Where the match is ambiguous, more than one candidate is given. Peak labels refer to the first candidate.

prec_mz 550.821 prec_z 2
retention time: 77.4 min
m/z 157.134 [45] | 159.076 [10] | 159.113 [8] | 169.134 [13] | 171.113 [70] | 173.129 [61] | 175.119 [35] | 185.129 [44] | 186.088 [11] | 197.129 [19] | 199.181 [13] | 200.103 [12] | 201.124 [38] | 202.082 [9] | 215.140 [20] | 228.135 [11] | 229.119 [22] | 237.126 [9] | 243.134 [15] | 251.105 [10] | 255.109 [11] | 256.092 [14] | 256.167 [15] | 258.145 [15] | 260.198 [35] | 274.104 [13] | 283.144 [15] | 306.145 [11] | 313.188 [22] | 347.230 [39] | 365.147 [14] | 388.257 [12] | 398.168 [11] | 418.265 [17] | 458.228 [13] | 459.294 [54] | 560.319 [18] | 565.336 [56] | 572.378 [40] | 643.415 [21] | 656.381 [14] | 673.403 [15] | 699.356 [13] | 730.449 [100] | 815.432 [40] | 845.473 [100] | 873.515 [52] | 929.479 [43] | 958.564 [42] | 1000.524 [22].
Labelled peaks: 256.09: int(DSA-H2O) | 256.17: b3 | 260.20: y2 | 274.10: int(DSA) | 313.19: int(IAQ) | 388.26: y3 | 458.23: b5 | 459.29: y4 | 572.38: y5 | 643.42: y6 | 730.45: y7 | 845.47: y8 | 958.56: y9
Candidate sequences:
  AALDSAIAQLK 99%
Modifications: none; Explained intensity: 35%; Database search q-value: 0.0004; Source protein: ATP synthase subunit b (THAPSDRAFT_24864, B8CCH4); Residues: 197-207; Neutral mass: 1099.627 Da

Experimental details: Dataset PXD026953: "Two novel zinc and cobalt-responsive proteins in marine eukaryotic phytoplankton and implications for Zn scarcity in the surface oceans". Conditions of this sample: organism: Thalassiosira pseudonana; strain: CCMP1335; material: whole cells; treatment: cobalt added (no zinc); time: log phase; medium: EDTA-buffered trace metal seawater medium. The protein sample was treated with trypsin for digestion. The instrument was Q Exactive.